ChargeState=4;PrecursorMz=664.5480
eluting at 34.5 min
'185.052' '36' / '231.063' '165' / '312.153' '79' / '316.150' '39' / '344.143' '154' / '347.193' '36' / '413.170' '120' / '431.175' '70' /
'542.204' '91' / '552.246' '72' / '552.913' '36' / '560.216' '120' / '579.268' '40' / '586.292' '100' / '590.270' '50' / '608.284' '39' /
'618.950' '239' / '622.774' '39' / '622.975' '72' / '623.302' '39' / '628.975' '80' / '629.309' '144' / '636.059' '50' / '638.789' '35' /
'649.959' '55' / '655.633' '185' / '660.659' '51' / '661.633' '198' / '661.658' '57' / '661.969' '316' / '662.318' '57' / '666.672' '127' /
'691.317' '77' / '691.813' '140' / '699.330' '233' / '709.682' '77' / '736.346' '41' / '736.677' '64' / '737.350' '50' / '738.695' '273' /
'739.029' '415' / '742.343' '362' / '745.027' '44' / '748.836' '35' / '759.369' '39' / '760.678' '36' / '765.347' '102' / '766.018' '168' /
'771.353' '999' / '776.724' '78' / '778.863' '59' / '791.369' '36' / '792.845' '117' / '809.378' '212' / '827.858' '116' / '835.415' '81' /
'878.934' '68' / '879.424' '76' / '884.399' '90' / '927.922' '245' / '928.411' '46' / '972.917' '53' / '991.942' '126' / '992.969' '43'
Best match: DDISEIQSLASDHSGRS[Phospho]HDRPPR - leaning, 80%; or DDISEIQSLASDHS[Phospho]GRSHDRPPR - doubtful, 15%
Organism: Homo sapiens
Ions assigned under the best match:
| m/z | ion |
|---|---|
| 771.35 | y20+++ |
| 742.34 | y19+++ |
| 661.97 | y17+++ isotope |
| 927.92 | y16++ |
| 618.95 | y16+++ |
| 699.33 | y18+++ |
| 661.63 | y17+++ |
| 231.06 | b2 |
| 344.14 | b3 |
| 991.94 | y17++ |
| 560.22 | b5 |
| 413.17 | b4-H2O |
| 827.86 | y14++ |
| 542.20 | b5-H2O |
| 884.40 | y15++ |
| 835.42 | y15-H3PO4++ |
| 691.32 | y11++ |
| 552.25 | y14+++ |
| 431.18 | b4 |
| 878.93 | y16-H3PO4++ |
| 778.86 | y14-H3PO4++ |
| 579.27 | y9++ |
| 316.15 | a3 |
| 622.77 | y10++ |
| 748.84 | y12++ |

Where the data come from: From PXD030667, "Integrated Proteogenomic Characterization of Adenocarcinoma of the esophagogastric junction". Organism(s): Homo sapiens. The protein sample was treated with trypsin for digestion. Tandem mass spectra were obtained on autoflex.